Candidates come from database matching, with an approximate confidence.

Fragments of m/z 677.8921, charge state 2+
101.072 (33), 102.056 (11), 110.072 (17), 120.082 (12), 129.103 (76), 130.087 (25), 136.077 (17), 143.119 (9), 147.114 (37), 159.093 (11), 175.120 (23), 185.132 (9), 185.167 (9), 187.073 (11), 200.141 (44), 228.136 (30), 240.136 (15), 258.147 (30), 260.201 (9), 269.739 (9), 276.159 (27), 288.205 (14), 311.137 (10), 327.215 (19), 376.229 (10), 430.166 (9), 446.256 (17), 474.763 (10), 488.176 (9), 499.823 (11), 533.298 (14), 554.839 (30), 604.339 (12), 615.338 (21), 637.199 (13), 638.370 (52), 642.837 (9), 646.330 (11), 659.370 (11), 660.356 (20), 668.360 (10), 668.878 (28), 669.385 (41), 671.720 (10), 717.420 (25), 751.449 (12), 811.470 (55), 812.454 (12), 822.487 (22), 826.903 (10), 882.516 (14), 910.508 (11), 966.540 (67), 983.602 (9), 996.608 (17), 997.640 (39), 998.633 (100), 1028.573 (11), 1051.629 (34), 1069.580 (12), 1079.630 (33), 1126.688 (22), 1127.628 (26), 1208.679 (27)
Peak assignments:
147.114	y1 +K
276.159	y2 +E
446.256	y4 +GI
533.298	y5 +S
604.339	y6 +A
717.420	y7 +L
1028.573	y10 +PVD
1127.628	y11 +V
327.215	b3 +RAV
638.370	b6 +PVD
751.449	b7 +L
376.229	b7^2
822.487	b8 +A
966.540	b10 +SG
1079.630	b11 +I
1208.679	b12 +E
129.103	y1-H2O
130.087	y1-NH3
258.147	y2-H2O
474.763	b10-H2O^2
1051.629	a11
668.878	prec-H2O^2
669.385	prec-NH3^2
102.056	imm. E
Leading candidate: RAVPVDLASGIEK
P(correct): 99%
Modifications: none
Share of listed intensity explained: 47%
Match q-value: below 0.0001
Precursor neutral mass: 1353.770 Da
Residues whose order the peaks leave open: R1-A2, P4-D6

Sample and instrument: Sample from Acididesulfobacillus acetoxydans. Sample conditions: strain: DSM 29876; material: cells; medium: anoxic basal medium with glycerol and yeast extract; time: mid-exponential phase; treatment: sulfate as electron acceptor (20 mM sulfate). Proteins were subjected to digestion with trypsin. Fragmentation by HCD; spectra measured on Orbitrap Exploris 480.